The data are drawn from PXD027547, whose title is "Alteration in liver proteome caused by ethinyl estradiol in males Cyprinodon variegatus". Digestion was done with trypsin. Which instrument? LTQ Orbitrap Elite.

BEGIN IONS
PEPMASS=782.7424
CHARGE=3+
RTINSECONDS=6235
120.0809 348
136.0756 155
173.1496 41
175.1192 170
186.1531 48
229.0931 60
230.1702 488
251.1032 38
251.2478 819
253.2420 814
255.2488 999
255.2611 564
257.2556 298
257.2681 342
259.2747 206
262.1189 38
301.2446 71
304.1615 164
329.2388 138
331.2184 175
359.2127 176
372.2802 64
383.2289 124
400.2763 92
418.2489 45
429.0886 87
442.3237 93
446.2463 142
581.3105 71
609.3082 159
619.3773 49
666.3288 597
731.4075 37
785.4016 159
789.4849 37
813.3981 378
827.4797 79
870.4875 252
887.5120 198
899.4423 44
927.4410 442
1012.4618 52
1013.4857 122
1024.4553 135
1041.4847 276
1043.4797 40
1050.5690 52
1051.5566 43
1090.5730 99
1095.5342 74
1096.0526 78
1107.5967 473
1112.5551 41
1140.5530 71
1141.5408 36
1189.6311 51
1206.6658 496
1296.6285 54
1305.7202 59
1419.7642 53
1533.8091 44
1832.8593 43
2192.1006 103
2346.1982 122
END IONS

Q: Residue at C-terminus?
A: Arginine (R)

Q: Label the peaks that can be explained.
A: 666.3288 b(4), 1206.6658 y(8), 230.1702 intact tag, 1107.5967 y(7), 927.4410 b(6), 813.3981 b(5), 120.0809 immonium F, 1041.4847 b(7), 870.4875 y(5)-NH3, 887.5120 y(5), 359.2127 b(1), 331.2184 a(1), 175.1192 y(1), 304.1615 y(2), 785.4016 a(5), 609.3082 b(3), 136.0756 immonium Y, 446.2463 b(2), 1024.4553 b(7)-NH3, 2346.1982 precursor, 1013.4857 a(7), 1090.5730 y(7)-NH3, 581.3105 a(3), 1140.5530 b(8), 229.0931 int. NN, 1296.6285 b(10), 1419.7642 y(10), 1050.5690 y(6), 1189.6311 y(8)-NH3, 418.2489 a(2), 1533.8091 y(11), 899.4423 a(6), 1112.5551 a(8), 262.1189 int. FN, 251.1032 int. SY

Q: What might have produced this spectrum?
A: [+229.1629]-ESYGFNNVVGYPK[+229.1629]EER
ID confidence: 0.99
Lower-ranked matches: n/a

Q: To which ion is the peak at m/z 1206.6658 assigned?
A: The peak at m/z 1206.6658 is the ion y(8), which here means the last 8 residues (VGYPKEER), charge 1+.

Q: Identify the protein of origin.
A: Dimethylglycine dehydrogenase, mitochondrial (A0A3Q2CYX2), residues 452 to 467; the same sequence is also encoded elsewhere (other genes: 1).

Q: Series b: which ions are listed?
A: b1, b2, b3, b4, b5, b6, b7, b8 and b10.